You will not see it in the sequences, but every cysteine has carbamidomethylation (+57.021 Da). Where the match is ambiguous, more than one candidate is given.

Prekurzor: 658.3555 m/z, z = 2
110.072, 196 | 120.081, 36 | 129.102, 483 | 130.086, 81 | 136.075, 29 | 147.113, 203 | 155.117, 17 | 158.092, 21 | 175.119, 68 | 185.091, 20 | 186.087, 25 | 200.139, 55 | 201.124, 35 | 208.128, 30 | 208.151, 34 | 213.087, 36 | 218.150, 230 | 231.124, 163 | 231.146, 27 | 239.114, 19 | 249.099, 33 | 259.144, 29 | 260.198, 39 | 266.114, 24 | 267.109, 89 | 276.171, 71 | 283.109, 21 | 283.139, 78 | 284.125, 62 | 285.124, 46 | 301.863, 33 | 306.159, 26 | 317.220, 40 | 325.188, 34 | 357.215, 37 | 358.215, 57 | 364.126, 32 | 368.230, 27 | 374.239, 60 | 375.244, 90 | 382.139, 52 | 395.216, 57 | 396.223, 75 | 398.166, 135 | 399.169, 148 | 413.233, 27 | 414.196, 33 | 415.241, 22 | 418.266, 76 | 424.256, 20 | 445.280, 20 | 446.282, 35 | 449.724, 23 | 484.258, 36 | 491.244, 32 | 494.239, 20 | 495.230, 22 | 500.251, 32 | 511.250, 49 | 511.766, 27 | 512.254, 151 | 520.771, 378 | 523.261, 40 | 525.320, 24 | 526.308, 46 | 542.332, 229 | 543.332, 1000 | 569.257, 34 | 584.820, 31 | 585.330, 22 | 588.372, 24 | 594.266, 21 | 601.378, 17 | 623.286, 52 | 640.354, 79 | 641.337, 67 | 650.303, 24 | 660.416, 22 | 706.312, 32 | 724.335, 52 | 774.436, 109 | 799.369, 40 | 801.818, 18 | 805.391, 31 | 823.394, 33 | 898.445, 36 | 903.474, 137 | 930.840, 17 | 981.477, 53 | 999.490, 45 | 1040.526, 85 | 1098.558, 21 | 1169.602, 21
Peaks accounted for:
147.113,y1+
218.150,y2+
317.220,y3+
418.266,y4+
588.372,y6+
774.436,y8+
903.474,y9+
1040.526,y10+
520.771,y10++
584.820,y11++
276.171,b2+
413.233,b3+
799.369,b7+
898.445,b8+
449.724,b8++
999.490,b9+
500.251,b9++
1098.558,b10+
1169.602,b11+
129.102,y1-H2O+
130.086,y1-NH3+
200.139,y2-H2O+
201.124,y2-NH3+
511.766,y10-H2O++
512.254,y10-NH3++
259.144,b2-NH3+
395.216,b3-H2O+
981.477,b9-H2O+
491.244,b9-H2O++
364.126,int. HEN[Deamidated]-H2O
382.139,int. HEN[Deamidated]
110.072,immonium H
120.081,immonium F
Match: FKHEN[Deamidated]AAVTVAK
Assignment confidence: good, 95%
Calculated monoisotopic mass: 1314.6932 Da
Precursor mass error: +2.5 ppm
Share of listed intensity explained: 44%
Bond coverage: 10 of 11
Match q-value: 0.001
Measured neutral mass: 1314.696 Da
Order taken from the database: N5-A6

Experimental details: Proteins were proteolysed with trypsin. For these measurements the instrument was Q Exactive and fragmentation was done by HCD.